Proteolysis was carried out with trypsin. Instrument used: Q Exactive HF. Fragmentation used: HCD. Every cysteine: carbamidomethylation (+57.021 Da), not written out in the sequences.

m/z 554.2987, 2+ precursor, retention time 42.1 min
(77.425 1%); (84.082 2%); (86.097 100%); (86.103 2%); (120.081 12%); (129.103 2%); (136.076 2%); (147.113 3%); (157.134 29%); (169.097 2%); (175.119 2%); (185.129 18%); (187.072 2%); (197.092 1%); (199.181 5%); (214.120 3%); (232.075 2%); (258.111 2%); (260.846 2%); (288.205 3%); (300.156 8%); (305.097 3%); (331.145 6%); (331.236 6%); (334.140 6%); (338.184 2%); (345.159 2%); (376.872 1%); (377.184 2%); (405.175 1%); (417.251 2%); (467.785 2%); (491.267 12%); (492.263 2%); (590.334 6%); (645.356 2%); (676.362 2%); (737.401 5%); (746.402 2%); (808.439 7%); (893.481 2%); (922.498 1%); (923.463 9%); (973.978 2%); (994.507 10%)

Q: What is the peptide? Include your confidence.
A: IADAFVCALK
Chance of being right: 99%

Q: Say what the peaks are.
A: {"y1": 147.113, "y3": 331.236, "y4": 491.267, "y5": 590.334, "y6": 737.401, "y7": 808.439, "y8": 923.463, "y9": 994.507, "b2": 185.129, "b3": 300.156, "y1-H2O": 129.103, "a2": 157.134, "int. AD": 187.072, "int. CA": 232.075, "int. ADA": 258.111, "int. VCA": 331.145, "int. DAF": 334.140, "int. CAL": 345.159, "int. ADAF": 405.175, "immonium K-NH3": 84.082, "immonium L/I": 86.097, "immonium F": 120.081}

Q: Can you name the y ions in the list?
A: y1, y3, y4, y5, y6, y7, y8 and y9.

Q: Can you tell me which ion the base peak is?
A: The ion at m/z 86.097 is immonium L/I, corresponding to the immonium ion of leucine or isoleucine.

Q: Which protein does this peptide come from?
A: Phosphoacetylglucosamine mutase (SMACR_05188, A0A8S8ZSI7), residues 197 to 206.